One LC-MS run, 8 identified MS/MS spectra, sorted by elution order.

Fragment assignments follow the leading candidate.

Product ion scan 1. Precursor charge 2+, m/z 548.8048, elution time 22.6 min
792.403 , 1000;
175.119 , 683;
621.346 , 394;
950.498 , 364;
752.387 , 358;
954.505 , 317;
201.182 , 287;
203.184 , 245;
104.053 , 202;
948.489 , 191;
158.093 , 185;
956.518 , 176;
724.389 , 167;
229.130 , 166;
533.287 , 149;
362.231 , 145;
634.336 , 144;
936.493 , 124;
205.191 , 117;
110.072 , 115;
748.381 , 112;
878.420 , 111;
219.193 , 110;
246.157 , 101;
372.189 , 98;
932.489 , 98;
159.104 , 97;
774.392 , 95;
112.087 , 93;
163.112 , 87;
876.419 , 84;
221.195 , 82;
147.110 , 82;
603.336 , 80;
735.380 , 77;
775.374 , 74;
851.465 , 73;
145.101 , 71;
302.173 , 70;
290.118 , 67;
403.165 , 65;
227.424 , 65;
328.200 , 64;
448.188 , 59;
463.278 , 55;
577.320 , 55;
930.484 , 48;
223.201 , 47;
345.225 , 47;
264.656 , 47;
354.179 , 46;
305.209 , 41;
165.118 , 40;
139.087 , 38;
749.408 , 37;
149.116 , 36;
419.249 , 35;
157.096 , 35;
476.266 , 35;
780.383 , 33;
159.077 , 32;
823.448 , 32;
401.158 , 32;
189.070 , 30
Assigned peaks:
y1 +R	175.119
y2 +A	246.157
y3 +V	345.225
y4 +M	476.266
y5 +G	533.287
y6 +T	634.336
y7 +T	735.380
b1 +[iTRAQ8plex]-G	362.231
b2 +T	463.278
b4 +TG	621.346
b5 +M	752.387
b6 +V	851.465
y1-NH3	158.093
y2-NH3	229.130
y3-NH3	328.200
b4-H2O	603.336
int. TGM	290.118
imm. M	104.053
imm. R-NH3	112.087
Proposed peptide: [iTRAQ8plex]-GTTGMVAR
Est. probability: 99%
Modified residues: an iTRAQ 8-plex tag on the N-terminus | Calculated mass: 1095.6013 Da | Intensity explained: 37% | Neutral mass: 1095.595 Da

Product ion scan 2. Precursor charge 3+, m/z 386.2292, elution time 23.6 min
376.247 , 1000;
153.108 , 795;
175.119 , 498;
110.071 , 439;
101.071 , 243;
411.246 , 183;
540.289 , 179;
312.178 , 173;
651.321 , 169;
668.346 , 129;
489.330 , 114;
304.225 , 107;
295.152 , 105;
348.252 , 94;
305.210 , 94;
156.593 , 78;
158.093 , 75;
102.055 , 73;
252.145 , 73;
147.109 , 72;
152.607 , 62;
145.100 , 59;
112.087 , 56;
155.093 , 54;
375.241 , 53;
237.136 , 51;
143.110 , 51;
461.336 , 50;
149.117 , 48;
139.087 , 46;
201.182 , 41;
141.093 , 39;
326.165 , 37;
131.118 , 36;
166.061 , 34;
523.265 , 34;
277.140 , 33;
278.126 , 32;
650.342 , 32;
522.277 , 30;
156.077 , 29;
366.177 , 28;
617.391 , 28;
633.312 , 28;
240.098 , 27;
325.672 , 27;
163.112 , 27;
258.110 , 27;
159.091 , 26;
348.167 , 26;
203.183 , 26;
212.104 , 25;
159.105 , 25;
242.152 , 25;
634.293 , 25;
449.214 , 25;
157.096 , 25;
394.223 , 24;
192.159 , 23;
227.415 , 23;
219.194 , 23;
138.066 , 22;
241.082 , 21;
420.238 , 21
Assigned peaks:
y1 +R	175.119
y2 +H	312.178
y2++	156.593
y3 +V	411.246
y4 +E	540.289
y5 +Q	668.346
b1 +[iTRAQ8plex]-A	376.247
b2 +L	489.330
b3 +Q	617.391
y1-NH3	158.093
y2-NH3	295.152
y3-NH3	394.223
y4-H2O	522.277
y4-NH3	523.265
y5-H2O	650.342
y5-NH3	651.321
y5-H2O++	325.672
y5-NH3++	326.165
a1	348.252
a2	461.336
int. VH	237.136
int. QE-H2O	240.098
int. LQ	242.152
int. QE	258.110
int. EVH-H2O	348.167
int. EVH	366.177
imm. Q	101.071
imm. E	102.055
imm. H	110.071
imm. R-NH3	112.087
y2++ isotope	157.096
Proposed peptide: [iTRAQ8plex]-ALQEVHR
Est. probability: 99%
Modified residues: an iTRAQ 8-plex tag on the N-terminus | Calculated mass: 1155.6667 Da | Intensity explained: 66% | Neutral mass: 1155.666 Da

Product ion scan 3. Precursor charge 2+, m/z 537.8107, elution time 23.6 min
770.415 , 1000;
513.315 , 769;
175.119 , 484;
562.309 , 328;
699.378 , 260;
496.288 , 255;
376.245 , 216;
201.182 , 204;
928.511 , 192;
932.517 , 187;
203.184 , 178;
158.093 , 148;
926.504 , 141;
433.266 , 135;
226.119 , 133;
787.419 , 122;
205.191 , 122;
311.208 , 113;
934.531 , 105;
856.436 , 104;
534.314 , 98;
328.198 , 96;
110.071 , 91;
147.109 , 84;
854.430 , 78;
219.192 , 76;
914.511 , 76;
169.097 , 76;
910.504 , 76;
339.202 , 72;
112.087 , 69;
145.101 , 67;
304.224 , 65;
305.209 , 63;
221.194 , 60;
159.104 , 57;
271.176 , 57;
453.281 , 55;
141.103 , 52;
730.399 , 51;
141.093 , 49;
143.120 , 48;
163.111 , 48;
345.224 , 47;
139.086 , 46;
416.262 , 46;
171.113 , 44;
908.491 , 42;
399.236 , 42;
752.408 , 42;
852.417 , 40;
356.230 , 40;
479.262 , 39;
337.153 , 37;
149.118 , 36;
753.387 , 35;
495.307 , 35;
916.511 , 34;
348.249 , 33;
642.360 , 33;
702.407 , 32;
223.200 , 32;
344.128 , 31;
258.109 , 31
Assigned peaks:
y1 +R	175.119
y3 +GL	345.224
y4 +A	416.262
y5 +P	513.315
y6 +E	642.360
y7 +G	699.378
b1 +[iTRAQ8plex]-A	376.245
b2 +G	433.266
b3 +E	562.309
b5 +PA	730.399
b6 +G	787.419
y1-NH3	158.093
y2-NH3	271.176
y3-NH3	328.198
y4-NH3	399.236
y5-NH3	496.288
a1	348.249
a3	534.314
a5	702.407
int. PA-CO	141.103
int. PA	169.097
int. GL	171.113
int. PAG	226.119
int. PAGL	339.202
imm. R-NH3	112.087
Proposed peptide: [iTRAQ8plex]-AGEPAGLR
Est. probability: 99%
Modified residues: an iTRAQ 8-plex tag on the N-terminus | Calculated mass: 1073.6136 Da | Intensity explained: 49% | Neutral mass: 1073.607 Da

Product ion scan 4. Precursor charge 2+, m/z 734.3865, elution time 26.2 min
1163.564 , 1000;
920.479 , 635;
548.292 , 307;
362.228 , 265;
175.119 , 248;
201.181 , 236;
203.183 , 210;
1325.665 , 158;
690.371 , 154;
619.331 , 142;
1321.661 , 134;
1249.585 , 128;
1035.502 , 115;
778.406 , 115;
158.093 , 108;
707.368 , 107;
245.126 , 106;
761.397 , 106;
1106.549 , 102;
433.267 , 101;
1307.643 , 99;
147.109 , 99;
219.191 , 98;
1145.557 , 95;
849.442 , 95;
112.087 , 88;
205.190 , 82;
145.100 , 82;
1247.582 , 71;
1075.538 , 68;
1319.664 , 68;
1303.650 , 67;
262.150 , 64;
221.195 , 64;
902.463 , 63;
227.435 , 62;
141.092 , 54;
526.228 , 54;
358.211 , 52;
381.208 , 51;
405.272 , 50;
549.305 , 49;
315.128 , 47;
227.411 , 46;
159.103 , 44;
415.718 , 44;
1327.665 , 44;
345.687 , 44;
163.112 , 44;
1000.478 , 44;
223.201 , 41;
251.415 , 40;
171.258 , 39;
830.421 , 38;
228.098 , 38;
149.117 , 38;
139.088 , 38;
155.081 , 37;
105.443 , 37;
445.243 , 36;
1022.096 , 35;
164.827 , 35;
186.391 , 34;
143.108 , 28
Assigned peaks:
y1 +R	175.119
y2 +S	262.150
y5 +SSL	549.305
y7 +SA	707.368
y8 +A	778.406
y9 +A	849.442
y10 +A	920.479
y11 +D	1035.502
y12 +A	1106.549
b1 +[iTRAQ8plex]-G	362.228
b2 +A	433.267
b3 +D	548.292
b4 +A	619.331
b5 +A	690.371
b6 +A	761.397
y1-NH3	158.093
y2-NH3	245.126
y3-NH3	358.211
y4-NH3	445.243
y10-H2O	902.463
b7-H2O	830.421
b10-H2O	1075.538
a2	405.272
imm. R-NH3	112.087
Proposed peptide: [iTRAQ8plex]-GADAAASASSLSR
Est. probability: 99%
Modified residues: an iTRAQ 8-plex tag on the N-terminus | Calculated mass: 1466.7632 Da | Intensity explained: 46% | Neutral mass: 1466.758 Da

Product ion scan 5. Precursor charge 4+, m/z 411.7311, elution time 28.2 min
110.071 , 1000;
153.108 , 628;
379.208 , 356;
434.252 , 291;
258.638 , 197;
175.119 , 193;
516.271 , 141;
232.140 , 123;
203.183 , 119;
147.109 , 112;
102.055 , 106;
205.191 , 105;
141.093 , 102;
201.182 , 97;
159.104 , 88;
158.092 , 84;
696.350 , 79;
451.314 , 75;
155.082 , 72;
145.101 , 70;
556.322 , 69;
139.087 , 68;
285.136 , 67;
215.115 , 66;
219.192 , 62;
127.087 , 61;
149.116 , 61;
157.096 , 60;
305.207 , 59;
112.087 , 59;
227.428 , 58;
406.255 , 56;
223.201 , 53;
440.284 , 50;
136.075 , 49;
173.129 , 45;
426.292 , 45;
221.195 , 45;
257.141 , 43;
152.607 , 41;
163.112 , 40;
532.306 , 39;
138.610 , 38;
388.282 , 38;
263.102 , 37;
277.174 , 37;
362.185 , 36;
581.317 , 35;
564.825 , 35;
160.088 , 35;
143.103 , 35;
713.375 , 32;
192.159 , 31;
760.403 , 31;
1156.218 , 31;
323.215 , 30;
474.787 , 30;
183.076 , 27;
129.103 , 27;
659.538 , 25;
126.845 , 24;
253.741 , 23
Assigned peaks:
y1 +R	175.119
y2 +G	232.140
y3 +F	379.208
y4 +H	516.271
y4++	258.638
y5++ +K[iTRAQ8plex]	474.787
y6++ +D	532.306
b1 +[iTRAQ8plex]-E	434.252
b2 +F	581.317
b3 +D	696.350
b4++ +K[iTRAQ8plex]	564.825
y1-NH3	158.092
y2-NH3	215.115
y3-NH3	362.185
b4-NH3++	556.322
a1	406.255
int. HF-CO	257.141
int. FD	263.102
int. HF	285.136
imm. E	102.055
imm. H	110.071
imm. R-NH3	112.087
Proposed peptide: [iTRAQ8plex]-EFDK[iTRAQ8plex]HFGR
Est. probability: 99%
Modified residues: an iTRAQ 8-plex tag on the N-terminus and an iTRAQ 8-plex tag on K4 | Calculated mass: 1642.9041 Da | Intensity explained: 53% | Neutral mass: 1642.895 Da

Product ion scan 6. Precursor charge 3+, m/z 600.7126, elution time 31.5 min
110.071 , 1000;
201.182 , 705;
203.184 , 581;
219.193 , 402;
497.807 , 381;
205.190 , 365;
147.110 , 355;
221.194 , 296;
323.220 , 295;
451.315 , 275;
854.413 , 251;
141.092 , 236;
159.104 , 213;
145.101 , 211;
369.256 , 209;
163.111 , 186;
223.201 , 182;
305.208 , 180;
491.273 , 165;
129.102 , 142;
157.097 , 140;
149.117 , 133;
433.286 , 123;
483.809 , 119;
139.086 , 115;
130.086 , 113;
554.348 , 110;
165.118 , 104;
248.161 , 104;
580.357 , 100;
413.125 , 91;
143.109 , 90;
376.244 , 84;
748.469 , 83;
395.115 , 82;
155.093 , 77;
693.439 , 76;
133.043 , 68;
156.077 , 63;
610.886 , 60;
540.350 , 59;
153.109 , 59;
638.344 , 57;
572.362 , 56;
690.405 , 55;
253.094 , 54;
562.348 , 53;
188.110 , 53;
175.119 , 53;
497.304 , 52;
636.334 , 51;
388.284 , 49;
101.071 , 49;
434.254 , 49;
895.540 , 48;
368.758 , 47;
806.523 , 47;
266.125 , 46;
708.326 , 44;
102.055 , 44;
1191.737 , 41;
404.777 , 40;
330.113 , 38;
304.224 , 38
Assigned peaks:
y1 +K[iTRAQ8plex]	451.315
y2 +E	580.357
y3 +L	693.439
y4 +I	806.523
b1++ +[iTRAQ8plex]-K[iTRAQ8plex]	369.256
b2++ +Q	433.286
b3++ +E	497.807
b4++ +I	554.348
b5++ +L	610.886
y2-H2O	562.348
imm. Q	101.071
imm. E	102.055
tag ion	305.208
Proposed peptide: [iTRAQ8plex]-K[iTRAQ8plex]QEILEK[iTRAQ8plex]
Est. probability: 85%
Modified residues: an iTRAQ 8-plex tag on the N-terminus, an iTRAQ 8-plex tag on K1 and an iTRAQ 8-plex tag on K7 | Calculated mass: 1799.1285 Da | Intensity explained: 18% | Neutral mass: 1799.116 Da

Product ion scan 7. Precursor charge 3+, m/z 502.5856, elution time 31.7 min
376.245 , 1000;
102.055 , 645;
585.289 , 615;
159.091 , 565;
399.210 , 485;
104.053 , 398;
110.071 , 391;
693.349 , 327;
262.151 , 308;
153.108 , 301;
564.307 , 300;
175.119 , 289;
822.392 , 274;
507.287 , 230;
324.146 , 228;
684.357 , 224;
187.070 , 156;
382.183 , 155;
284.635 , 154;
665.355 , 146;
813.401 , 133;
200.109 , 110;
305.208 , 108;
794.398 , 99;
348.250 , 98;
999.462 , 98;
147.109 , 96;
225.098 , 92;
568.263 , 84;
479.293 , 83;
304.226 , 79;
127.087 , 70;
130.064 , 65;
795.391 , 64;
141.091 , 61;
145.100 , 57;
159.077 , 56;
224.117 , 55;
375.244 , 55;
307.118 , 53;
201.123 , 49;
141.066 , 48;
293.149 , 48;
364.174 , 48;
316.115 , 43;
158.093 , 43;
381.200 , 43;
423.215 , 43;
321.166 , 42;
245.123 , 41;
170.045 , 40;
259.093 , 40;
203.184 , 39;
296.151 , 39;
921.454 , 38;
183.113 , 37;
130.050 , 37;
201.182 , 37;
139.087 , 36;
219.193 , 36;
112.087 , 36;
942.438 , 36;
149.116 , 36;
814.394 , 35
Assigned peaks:
y1 +R	175.119
y2 +S	262.151
y3 +H	399.210
y3++	200.109
y4 +W	585.289
y4++	293.149
y5 +V	684.357
y6 +E	813.401
y7 +E	942.438
y8 +G	999.462
b1 +[iTRAQ8plex]-A	376.245
b2 +M	507.287
b3 +G	564.307
b4 +E	693.349
b5 +E	822.392
b6 +V	921.454
y1-NH3	158.093
y2-NH3	245.123
y3-H2O	381.200
y3-NH3	382.183
y4-NH3	568.263
y4-NH3++	284.635
y6-H2O	795.391
a1	348.250
a2	479.293
a4	665.355
a5	794.398
int. GE-CO	159.077
int. GE	187.070
int. HS	225.098
int. EE	259.093
int. WH-CO	296.151
int. GEE	316.115
int. WH	324.146
int. VWH	423.215
imm. E	102.055
imm. M	104.053
imm. H	110.071
imm. R-NH3	112.087
imm. W	159.091
Proposed peptide: [iTRAQ8plex]-AMGEEVWHSR
Est. probability: 99%
Modified residues: an iTRAQ 8-plex tag on the N-terminus | Calculated mass: 1504.7400 Da | Intensity explained: 84% | Neutral mass: 1504.735 Da

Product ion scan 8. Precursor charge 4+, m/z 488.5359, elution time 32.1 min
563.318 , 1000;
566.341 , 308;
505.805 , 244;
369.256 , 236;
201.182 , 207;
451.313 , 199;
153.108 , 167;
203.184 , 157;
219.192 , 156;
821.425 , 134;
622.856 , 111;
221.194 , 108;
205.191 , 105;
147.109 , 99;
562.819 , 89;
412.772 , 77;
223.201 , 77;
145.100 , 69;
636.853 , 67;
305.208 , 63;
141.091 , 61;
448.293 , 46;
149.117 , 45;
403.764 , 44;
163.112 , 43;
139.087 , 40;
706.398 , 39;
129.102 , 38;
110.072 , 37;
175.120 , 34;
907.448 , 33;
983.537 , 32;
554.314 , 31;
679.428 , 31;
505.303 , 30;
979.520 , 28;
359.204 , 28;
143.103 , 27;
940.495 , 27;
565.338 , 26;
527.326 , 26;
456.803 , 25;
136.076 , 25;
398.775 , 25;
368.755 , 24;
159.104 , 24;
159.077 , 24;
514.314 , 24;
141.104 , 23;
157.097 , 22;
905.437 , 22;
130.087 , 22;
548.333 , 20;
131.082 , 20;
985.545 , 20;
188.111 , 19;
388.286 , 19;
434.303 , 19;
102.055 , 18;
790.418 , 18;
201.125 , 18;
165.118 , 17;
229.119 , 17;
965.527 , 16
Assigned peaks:
y1 +K[iTRAQ8plex]	451.313
y2 +D	566.341
y3 +I	679.428
b1++ +[iTRAQ8plex]-K[iTRAQ8plex]	369.256
b2++ +S	412.772
b3++ +A	448.293
b4++ +D	505.805
b5++ +D	563.318
b6++ +F	636.853
y2-H2O	548.333
b2-H2O++	403.764
b5-H2O++	554.314
int. SA-CO	131.082
int. SA	159.077
int. ID	229.119
tag ion	305.208
Proposed peptide: [iTRAQ8plex]-K[iTRAQ8plex]SADDFIDK[iTRAQ8plex]
Est. probability: 99%
Modified residues: an iTRAQ 8-plex tag on the N-terminus, an iTRAQ 8-plex tag on K1 and an iTRAQ 8-plex tag on K9 | Calculated mass: 1950.1190 Da | Intensity explained: 50% | Neutral mass: 1950.114 Da

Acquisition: The sample was obtained from Capra hircus. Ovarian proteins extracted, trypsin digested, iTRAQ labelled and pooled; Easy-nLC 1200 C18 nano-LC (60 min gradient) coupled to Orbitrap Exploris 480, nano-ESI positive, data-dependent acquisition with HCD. Sample conditions: strain: Anhui white goat; material: ovary; itraq mix: prepubertal and pubertal ovaries. Proteins were subjected to digestion with trypsin.